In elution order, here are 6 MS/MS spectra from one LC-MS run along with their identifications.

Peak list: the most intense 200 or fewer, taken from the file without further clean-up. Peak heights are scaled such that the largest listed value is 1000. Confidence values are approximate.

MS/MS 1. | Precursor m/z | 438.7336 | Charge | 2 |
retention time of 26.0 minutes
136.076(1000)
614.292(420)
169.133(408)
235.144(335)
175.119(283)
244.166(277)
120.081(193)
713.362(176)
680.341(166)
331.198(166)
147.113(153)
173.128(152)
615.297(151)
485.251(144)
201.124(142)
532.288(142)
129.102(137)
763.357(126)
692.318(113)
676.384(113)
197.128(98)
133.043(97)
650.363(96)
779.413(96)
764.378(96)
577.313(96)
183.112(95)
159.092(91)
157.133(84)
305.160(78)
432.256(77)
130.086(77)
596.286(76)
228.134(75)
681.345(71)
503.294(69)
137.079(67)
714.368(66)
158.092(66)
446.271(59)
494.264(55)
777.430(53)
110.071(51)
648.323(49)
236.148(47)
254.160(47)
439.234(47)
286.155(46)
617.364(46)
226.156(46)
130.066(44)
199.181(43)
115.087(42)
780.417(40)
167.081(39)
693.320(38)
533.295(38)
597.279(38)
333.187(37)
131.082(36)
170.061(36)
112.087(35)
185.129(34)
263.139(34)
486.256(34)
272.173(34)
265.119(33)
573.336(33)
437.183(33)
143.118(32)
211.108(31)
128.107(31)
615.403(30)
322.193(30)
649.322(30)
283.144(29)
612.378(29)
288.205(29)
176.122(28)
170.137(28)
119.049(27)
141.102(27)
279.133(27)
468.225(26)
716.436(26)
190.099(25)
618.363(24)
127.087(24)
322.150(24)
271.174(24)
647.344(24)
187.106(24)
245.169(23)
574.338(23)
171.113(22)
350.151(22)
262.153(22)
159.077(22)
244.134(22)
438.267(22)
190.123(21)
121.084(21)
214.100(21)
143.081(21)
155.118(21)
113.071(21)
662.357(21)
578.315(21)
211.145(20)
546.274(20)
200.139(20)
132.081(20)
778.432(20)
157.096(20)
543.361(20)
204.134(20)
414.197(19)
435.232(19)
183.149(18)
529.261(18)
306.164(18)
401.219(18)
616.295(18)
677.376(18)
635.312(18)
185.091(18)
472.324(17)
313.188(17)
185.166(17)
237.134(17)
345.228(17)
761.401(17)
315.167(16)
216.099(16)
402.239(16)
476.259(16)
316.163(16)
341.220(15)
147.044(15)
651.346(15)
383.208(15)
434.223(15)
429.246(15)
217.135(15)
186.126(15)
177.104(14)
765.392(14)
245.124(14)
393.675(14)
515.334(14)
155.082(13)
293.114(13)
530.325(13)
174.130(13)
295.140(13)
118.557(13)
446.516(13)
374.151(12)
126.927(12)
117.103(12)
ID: LADMIASR
Chance of being right: 90%
Molecular formula: C36H65N11O12S
Fragment matches:
y1	175.119
y2	262.153
y3	333.187
y4	446.271
y5	577.313
b2	185.129
y1-NH3	158.092
y2-NH3	245.124
y3-NH3	316.163
y4-NH3	429.246
a2	157.133
imm(R-NH3)	112.087
y1 iso1	176.122
y5 iso1	578.315
Likely interfering peptide: PVWYSPK, 2+, precursor 438.73. Ions: y1 147.113, b2 197.128, y2 244.166, y3 331.198, b3 383.208, y4 494.264, b4 546.274, y5 680.341, y6 779.413

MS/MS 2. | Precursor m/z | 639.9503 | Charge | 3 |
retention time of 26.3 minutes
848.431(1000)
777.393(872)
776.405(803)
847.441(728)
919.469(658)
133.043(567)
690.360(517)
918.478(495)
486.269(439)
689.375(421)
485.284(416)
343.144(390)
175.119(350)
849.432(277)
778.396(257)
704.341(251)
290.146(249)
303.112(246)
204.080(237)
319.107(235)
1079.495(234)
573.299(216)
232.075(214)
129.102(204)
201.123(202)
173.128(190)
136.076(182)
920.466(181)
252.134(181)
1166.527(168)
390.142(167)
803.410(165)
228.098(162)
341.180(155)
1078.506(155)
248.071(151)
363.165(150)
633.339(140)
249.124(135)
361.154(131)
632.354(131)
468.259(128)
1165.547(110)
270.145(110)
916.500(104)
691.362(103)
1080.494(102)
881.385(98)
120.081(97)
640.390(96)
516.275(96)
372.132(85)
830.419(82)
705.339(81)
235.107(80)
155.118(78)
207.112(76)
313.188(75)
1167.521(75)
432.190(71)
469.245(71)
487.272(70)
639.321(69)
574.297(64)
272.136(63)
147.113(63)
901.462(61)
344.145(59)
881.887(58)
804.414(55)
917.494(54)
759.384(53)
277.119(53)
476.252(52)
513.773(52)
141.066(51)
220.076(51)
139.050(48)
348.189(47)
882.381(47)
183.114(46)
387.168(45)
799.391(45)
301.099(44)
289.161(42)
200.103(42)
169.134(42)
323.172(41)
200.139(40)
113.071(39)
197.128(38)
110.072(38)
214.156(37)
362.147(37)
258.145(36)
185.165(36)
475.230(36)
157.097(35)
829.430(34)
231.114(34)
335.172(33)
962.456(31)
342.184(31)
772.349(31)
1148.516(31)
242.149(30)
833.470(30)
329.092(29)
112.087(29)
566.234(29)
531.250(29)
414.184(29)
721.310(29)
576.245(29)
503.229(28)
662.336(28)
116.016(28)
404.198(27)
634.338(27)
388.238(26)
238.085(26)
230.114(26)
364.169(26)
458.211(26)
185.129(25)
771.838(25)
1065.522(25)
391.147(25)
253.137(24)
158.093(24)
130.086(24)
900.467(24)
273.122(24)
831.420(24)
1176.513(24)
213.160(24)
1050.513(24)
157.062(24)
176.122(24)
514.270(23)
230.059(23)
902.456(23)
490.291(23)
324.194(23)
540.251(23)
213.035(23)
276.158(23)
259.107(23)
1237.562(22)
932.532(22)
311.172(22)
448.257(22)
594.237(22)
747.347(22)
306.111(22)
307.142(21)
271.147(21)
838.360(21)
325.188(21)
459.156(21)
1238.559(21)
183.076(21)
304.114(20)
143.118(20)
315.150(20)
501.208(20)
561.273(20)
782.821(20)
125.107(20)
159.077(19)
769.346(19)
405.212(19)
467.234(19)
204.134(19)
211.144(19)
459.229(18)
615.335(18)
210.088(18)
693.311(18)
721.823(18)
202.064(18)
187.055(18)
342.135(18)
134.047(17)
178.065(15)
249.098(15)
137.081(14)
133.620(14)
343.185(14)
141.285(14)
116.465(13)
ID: EFVTGMSGM[Oxidation]YHGDLTEK
Chance of being right: 85%
Alternative assignments: EFVTGM[Oxidation]SGMYHGDLTEK 5%
Molecular formula: C82H124N20O29S2
Fragment matches under the best match:
y1	147.113
y2	276.158
y4	490.291
y6	662.336
y7	799.391
y8	962.456
y10	1166.527
y13++	721.310
y14++	771.838
b2	277.119
y1-H2O	129.102
y1-NH3	130.086
y2-H2O	258.145
y10-H2O	1148.516
b2-H2O	259.107
b4-H2O	459.229
a2	249.124
a3	348.189
imm(H)	110.072
imm(F)	120.081
imm(Y)	136.076
imm(Y) iso1	137.081
y10 iso1	1167.521

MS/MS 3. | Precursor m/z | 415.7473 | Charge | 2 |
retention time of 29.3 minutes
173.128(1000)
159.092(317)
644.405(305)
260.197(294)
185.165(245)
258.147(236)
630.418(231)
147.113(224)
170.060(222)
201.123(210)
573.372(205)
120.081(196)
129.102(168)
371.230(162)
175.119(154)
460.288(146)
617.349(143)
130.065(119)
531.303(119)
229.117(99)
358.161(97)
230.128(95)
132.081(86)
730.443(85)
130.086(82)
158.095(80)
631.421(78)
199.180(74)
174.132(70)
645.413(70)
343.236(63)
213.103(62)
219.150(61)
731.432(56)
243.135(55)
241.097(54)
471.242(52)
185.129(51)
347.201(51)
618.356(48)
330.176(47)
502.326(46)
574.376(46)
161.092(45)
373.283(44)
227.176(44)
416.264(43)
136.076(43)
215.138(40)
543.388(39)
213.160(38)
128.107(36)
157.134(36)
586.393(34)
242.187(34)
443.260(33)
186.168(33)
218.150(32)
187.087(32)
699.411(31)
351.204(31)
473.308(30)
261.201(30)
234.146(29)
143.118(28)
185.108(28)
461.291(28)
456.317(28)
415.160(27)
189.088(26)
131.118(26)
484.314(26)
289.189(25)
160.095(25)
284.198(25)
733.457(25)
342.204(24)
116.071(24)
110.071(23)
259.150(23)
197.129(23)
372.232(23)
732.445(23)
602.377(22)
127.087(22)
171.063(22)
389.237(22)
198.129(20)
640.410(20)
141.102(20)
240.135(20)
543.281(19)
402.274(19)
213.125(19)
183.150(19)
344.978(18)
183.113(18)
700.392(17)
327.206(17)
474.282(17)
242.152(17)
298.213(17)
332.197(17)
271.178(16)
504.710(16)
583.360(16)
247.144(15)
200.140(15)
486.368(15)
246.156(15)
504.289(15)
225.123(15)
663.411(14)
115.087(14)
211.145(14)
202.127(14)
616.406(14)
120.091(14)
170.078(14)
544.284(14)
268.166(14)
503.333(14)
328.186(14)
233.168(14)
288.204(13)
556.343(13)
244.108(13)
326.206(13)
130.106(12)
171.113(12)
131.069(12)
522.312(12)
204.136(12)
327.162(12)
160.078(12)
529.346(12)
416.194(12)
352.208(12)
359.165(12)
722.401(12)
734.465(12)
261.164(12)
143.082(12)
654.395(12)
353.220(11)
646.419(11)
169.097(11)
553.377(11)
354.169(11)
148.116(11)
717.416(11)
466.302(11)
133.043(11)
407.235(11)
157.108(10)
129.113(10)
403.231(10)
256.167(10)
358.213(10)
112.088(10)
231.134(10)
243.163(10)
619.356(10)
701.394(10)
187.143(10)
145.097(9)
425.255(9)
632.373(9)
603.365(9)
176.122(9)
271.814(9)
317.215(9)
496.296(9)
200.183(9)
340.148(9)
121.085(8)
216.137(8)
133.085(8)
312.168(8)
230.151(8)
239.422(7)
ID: WAILTAR
Chance of being right: 99%
Molecular formula: C39H63N11O9
Fragment matches:
y1	175.119
y2	246.156
y3	347.201
y4	460.288
y5	573.372
y6	644.405
y1-H2O	157.108
y3-NH3	330.176
y4-NH3	443.260
y5-NH3	556.343
a2	230.128
parent-NH3++	407.235
imm(R-NH3)	112.088
imm(R)	129.113
imm(W)	159.092
imm(W) iso1	160.095
y1 iso1	176.122
a2 iso1	231.134
y4 iso1	461.291
y5 iso1	574.376
y6 iso1	645.413
y6 iso2	646.419
Likely interfering peptide: VLDLELK, 2+, precursor 415.25. Ions: y1 147.113, b2 213.160, y2 260.197, b3 328.186, y3 389.237, y4 502.326, y5 617.349

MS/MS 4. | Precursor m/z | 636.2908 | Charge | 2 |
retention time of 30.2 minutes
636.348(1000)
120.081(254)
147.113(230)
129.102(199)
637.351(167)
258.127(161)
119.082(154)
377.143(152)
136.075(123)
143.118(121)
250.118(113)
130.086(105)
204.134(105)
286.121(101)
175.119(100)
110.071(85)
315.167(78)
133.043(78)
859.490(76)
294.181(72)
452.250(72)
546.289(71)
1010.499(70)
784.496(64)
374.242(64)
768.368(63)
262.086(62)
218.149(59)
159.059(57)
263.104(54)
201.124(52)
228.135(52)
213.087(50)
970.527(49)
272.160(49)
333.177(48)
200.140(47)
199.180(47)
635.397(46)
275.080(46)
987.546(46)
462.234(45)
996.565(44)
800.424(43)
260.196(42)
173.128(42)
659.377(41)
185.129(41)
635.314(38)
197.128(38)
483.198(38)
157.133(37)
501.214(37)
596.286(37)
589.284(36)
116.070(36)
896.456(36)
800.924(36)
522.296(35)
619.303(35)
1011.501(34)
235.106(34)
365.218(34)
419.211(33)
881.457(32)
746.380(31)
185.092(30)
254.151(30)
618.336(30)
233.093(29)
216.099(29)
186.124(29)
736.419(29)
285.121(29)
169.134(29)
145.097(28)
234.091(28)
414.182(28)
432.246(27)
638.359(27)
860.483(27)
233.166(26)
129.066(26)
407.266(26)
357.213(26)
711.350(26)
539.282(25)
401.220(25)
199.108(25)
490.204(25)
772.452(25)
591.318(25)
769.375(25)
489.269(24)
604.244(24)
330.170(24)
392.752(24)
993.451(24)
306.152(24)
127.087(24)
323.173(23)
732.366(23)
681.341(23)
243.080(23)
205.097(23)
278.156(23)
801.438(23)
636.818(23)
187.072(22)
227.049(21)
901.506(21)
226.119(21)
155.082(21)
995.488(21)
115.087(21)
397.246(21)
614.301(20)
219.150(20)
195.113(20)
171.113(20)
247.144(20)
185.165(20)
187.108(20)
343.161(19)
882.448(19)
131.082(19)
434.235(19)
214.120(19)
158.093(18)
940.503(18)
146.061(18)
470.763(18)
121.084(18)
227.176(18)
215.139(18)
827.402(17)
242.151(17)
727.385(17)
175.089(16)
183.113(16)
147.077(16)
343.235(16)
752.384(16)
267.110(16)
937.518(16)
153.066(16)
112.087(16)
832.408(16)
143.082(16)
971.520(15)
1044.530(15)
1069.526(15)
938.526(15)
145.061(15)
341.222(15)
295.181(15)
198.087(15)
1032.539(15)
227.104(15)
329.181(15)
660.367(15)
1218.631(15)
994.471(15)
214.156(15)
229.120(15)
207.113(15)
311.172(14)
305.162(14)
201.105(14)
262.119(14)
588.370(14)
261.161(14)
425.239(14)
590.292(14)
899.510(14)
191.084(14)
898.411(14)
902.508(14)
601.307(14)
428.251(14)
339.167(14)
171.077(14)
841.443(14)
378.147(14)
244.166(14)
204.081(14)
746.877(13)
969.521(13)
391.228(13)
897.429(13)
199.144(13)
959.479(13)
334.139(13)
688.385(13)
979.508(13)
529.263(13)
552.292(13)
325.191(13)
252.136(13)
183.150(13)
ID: TC[Carbamidomethyl]NC[Carbamidomethyl]TLDIFK
Chance of being right: 99%
Molecular formula: C53H86N14O18S2
Fragment matches:
y1	147.113
y2	294.181
y3	407.266
y4	522.296
y6	736.419
y7	896.456
y8	1010.499
b2	262.086
y1-H2O	129.102
y1-NH3	130.086
a2	234.091
imm(F)	120.081
imm(C(cam))	133.043
imm(F) iso1	121.084
y2 iso1	295.181
y8 iso1	1011.501

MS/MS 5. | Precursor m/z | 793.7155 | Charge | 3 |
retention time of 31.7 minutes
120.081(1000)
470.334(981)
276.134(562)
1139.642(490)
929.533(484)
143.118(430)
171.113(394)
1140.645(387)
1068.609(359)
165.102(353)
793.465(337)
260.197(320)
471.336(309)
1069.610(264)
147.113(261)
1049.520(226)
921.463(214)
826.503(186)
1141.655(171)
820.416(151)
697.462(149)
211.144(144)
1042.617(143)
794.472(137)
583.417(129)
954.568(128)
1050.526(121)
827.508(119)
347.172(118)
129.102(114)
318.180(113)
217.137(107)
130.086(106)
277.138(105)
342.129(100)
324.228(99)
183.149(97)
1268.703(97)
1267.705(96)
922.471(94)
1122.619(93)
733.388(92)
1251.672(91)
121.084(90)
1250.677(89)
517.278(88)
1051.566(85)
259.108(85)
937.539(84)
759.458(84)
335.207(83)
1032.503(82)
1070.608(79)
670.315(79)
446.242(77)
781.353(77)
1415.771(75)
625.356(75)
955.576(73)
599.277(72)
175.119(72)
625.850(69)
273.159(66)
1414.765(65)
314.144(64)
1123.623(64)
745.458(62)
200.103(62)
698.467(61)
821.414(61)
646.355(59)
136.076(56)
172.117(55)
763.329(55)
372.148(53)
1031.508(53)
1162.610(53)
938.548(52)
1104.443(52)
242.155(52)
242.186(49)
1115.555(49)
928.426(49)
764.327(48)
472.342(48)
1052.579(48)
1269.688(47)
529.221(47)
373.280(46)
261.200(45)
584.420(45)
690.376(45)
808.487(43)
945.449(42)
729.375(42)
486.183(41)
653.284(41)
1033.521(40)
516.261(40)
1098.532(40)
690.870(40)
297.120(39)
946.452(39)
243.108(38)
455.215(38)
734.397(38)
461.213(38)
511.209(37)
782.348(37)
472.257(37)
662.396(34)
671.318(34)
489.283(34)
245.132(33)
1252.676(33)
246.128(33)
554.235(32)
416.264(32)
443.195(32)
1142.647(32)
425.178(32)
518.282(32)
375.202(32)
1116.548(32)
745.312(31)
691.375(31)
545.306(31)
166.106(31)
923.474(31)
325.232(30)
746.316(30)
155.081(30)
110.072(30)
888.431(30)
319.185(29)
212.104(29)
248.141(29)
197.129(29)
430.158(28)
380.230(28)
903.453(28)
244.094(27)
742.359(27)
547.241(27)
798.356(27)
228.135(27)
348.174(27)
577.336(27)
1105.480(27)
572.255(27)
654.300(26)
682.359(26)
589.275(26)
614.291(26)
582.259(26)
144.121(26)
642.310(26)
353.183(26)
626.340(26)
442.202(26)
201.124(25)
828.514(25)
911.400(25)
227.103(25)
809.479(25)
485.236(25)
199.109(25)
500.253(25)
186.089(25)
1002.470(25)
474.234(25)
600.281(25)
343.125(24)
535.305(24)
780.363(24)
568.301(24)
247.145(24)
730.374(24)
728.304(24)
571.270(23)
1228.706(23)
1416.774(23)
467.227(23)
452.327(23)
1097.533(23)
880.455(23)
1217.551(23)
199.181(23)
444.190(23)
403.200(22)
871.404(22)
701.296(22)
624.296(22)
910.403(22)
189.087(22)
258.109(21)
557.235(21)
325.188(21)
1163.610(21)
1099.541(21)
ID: MLSETSNPEDLIQTSSTEQLR
Chance of being right: 90%
Molecular formula: C97H163N27O40S
Fragment matches:
y1	175.119
y3	416.264
y4	545.306
y4++	273.159
y5	646.355
y6	733.388
y7	820.416
y8	921.463
y9	1049.520
y10	1162.610
b2	245.132
b4	461.213
b7	763.329
b10	1104.443
b11	1217.551
y8-H2O	903.453
y9-H2O	1031.508
y9-NH3	1032.503
y9-H2O++	516.261
y20-H2O++	1115.555
b4-H2O	443.195
b7-H2O	745.312
a2	217.137
y6 iso1	734.397
b7-H2O iso1	746.316
b7 iso1	764.327
y7 iso1	821.414
y8 iso1	922.471
y8 iso2	923.474
y9 iso1	1050.526
y10 iso1	1163.610

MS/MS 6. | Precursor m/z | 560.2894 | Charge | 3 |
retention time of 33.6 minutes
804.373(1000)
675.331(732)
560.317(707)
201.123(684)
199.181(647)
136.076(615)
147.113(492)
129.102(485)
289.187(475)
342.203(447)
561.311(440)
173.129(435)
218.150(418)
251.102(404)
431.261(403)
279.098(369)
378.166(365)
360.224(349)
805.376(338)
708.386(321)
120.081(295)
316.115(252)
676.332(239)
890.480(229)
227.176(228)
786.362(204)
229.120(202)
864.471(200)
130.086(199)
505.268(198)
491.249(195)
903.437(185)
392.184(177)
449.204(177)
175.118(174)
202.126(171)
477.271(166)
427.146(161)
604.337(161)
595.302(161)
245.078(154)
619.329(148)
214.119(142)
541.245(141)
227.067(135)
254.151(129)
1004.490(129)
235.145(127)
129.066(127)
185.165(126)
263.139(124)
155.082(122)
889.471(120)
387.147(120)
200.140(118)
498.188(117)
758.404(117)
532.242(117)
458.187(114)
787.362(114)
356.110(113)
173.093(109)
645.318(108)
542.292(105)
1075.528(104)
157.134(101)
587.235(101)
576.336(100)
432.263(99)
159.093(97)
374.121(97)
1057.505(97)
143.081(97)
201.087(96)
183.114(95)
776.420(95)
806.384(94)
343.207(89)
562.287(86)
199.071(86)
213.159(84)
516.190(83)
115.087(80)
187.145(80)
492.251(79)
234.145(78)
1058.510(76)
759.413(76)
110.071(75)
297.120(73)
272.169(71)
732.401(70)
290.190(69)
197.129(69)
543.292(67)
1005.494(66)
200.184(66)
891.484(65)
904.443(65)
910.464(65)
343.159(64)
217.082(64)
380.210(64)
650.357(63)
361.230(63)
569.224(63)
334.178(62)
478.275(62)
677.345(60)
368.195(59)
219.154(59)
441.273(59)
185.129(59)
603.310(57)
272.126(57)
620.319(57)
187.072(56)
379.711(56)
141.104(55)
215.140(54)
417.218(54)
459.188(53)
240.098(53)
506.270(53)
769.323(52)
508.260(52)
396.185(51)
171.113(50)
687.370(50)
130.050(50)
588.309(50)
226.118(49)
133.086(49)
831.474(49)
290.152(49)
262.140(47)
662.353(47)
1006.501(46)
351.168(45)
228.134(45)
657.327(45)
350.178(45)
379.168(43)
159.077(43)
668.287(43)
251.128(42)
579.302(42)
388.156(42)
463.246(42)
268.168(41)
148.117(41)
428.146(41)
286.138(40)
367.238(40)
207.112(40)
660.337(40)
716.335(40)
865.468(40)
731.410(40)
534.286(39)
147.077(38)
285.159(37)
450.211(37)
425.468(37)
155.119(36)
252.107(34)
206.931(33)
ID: LLDYVATVEDEAAAAK
Chance of being right: 99%
Molecular formula: C74H119N17O27
Fragment matches:
y1	147.113
y2	218.150
y3	289.187
y4	360.224
y5	431.261
y7	675.331
y8	804.373
y9	903.437
y10	1004.490
y11	1075.528
b2	227.176
b3	342.203
b4	505.268
b5	604.337
b7	776.420
y1-H2O	129.102
y1-NH3	130.086
y2-H2O	200.140
y2-NH3	201.123
y6-H2O	542.292
y7-H2O	657.327
y8-H2O	786.362
b7-H2O	758.404
a2	199.181
a4	477.271
a5	576.336
internal AA-CO	115.087
internal AA	143.081
internal AT-H2O	155.082
internal VA	171.113
internal AT	173.093
internal EA	201.087
internal AAA	214.119
internal ED-CO	217.082
internal ED-H2O	227.067
internal LD	229.120
internal YV-CO	235.145
internal ED	245.078
internal DY-CO	251.102
internal YV	263.139
internal EAA	272.126
internal DY	279.098
internal DEA	316.115
internal YVA	334.178
internal EAAA	343.159
internal EDE-H2O	356.110
internal EDE	374.121
internal DYV	378.166
internal LDY	392.184
internal DYVA	449.204
internal LDYV	491.249
imm(Y)	136.076
y1 iso1	148.117
a2 iso1	200.184
y2-NH3 iso1	202.126
y2 iso1	219.154
internal DY-CO iso1	252.107
y3 iso1	290.190
b3 iso1	343.207
y4 iso1	361.230
internal DYV iso1	379.168
y5 iso1	432.263
internal DYVA iso1	450.211
a4 iso1	478.275
internal LDYV iso1	492.251
b4 iso1	506.270
y6-H2O iso1	543.292
y7 iso1	676.332
b7-H2O iso1	759.413
y8-H2O iso1	787.362
y8 iso1	805.376
y8 iso2	806.384
y9 iso1	904.443
y10 iso1	1005.494
y10 iso2	1006.501

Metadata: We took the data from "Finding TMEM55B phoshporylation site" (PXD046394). The sample was prepared from Homo sapiens. Recorded for this sample: strain: U2OS; material: cells; genotype: TMEM55B wild type-GFP expression (adenovirus); extract: GFP pull-down, gel band, chymotrypsin digest. Fragment spectra were generated by HCD and measured on Orbitrap Fusion Lumos.